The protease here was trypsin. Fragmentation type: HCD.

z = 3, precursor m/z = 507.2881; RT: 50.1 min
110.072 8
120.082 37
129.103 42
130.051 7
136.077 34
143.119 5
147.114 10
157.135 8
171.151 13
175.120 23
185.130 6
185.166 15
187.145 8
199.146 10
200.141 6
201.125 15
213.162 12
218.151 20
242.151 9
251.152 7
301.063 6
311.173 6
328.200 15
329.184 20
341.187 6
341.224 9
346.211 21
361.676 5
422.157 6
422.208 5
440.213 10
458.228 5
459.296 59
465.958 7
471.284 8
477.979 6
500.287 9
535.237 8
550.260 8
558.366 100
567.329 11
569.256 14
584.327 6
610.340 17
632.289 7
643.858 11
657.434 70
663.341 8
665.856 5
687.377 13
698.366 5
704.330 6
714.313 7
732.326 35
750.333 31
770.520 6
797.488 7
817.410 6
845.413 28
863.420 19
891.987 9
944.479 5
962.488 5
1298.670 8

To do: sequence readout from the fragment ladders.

The neutral mass of the precursor (m/z 507.2881, 3+) is 1518.842 Da.

Beginning at water plus a proton (19.018), read the y ions from the C-terminus:
y1 147.114: +128.096 = K
y2 218.151: +71.037 = A
y3 346.211: +128.060 = Q
y4 459.296: +113.085 = L/I
y5 558.366: +99.070 = V
y6 657.434: +99.068 = V
y7 770.520: +113.086 = L/I
Remaining mass between the last y ion and MH+: 749.33 = a gap (residues unknown)

With a proton (1.007) as the starting point, the b ladder from the N-terminus reads:
b ion 329.184: +328.177 = a gap (residues unknown)
b ion 458.228: +129.044 = E
b ion 750.333: +292.105 = a gap that may be E + Y (this step gives no order)
b ion 863.420: +113.087 = L/I
b ion 962.488: +99.068 = V

Partial sequence: [328.177 Da]E[292.105 Da]LVVLQAK. Read L as L or I.

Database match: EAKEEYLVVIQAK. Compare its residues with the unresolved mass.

Gap 328.177 -> EAK (328.175)
Gap 292.105 -> EY (292.106)
The peptide's calculated mass is 1518.829 Da.

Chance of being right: 0.99
Fragment ions: y5 = 558.37; y6 = 657.43; y4 = 459.30; y1-H2O = 129.10; b6-H2O = 732.33; Y immonium = 136.08; b6 = 750.33; b7-H2O = 845.41; y3 = 346.21; y2 = 218.15; b3 = 329.18; b7 = 863.42; int. LV-CO = 185.17; y2-NH3 = 201.13; y3-H2O = 328.20; b5-H2O = 569.26; int. VV-CO = 171.15; b12^2+ = 687.38; int. LV = 213.16; y1 = 147.11; int. VV = 199.15; b4-H2O = 440.21; int. IQ = 242.15; y7 = 770.52; y2-H2O = 200.14; b3-H2O = 311.17; int. EEY = 422.16; b8-H2O = 944.48; b8 = 962.49; b4 = 458.23